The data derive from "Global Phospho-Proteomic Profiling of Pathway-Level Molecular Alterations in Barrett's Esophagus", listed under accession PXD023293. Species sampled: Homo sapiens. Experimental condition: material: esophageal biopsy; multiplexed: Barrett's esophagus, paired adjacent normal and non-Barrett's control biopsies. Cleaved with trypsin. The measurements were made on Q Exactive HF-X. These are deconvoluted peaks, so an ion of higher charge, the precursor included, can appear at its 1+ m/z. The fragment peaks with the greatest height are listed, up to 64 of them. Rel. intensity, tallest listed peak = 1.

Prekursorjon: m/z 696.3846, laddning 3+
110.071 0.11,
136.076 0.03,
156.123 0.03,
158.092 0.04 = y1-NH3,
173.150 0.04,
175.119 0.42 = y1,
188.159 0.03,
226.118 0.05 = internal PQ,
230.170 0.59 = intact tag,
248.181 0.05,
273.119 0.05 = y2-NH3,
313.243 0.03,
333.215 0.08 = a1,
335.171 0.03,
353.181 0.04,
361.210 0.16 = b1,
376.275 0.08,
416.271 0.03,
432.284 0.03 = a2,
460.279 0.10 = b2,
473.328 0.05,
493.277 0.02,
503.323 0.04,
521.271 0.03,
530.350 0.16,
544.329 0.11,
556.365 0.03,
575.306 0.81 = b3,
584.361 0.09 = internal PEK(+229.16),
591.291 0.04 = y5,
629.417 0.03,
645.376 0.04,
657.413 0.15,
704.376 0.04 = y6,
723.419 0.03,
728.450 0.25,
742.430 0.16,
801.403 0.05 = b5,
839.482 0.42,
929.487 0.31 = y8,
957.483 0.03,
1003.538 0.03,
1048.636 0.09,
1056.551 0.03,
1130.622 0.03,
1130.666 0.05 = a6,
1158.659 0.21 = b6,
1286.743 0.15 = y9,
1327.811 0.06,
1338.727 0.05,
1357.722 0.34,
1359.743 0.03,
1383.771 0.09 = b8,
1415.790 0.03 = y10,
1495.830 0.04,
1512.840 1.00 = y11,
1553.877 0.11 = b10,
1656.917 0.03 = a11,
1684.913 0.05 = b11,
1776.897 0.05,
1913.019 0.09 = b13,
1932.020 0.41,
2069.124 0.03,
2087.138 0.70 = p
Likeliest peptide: (+229.16)-MVDPEK(+229.16)PQLGMIDR
Confidence in the match: 99%
Modified residues: a TMT 6/10/11-plex tag on the N-terminus and a TMT 6/10/11-plex tag on K6; Elemental formula: C85[13C]8H157N21[15N]2O26S2; Error: -0.0 ppm; Bonds covered: 11 of 13; From protein: Poly [ADP-ribose] polymerase 1 (PARP1, P09874); Protein positions: 143-156; Taxon: Homo sapiens; Residues whose order the peaks leave open: P7-Q8, I12-D13